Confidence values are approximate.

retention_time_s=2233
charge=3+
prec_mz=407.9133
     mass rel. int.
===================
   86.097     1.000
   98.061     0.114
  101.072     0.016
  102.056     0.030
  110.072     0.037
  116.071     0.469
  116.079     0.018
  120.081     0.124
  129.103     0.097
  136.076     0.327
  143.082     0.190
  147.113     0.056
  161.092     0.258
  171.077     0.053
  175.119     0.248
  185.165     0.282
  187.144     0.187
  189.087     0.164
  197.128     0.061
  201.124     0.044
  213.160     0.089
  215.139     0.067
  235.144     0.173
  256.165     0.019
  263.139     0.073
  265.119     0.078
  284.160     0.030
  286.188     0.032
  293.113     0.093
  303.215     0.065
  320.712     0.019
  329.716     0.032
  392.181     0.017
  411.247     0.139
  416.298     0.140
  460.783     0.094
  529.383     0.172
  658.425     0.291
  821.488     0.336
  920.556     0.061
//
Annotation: y1 +R 175.119, y2 +K 303.215, y3 +L 416.298, y4 +I 529.383, y5 +E 658.425, y5^2+ 329.716, y6 +Y 821.488, y6^2+ 411.247, y7 +V 920.556, y7^2+ 460.783, b2 +ST 189.087, y2-NH3 286.188, y5-H2O^2+ 320.712, b2-H2O 171.077, b3-H2O 284.160, a2 161.092, internal IV-CO 185.165, internal TI-CO 187.144, internal TI-H2O 197.128, internal IV 213.160, internal TI 215.139, internal VY-CO 235.144, internal VY 263.139, internal YE-CO 265.119, internal YE 293.113, internal VYE 392.181, immonium L/I 86.097, immonium E 102.056, immonium Y 136.076
Best hit: STIVYEILKR (confident)
PTMs: none
Matched intensity: 80%
Bond coverage: 8 of 9
Species: Mus musculus

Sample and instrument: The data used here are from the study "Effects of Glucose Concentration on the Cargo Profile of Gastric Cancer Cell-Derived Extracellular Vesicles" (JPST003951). Taxon: Mus musculus. The sample: strain: GAN-KP gastric cancer cells; material: extracellular vesicles from conditioned medium. Protease for the digest: trypsin. Data were collected on Q Exactive.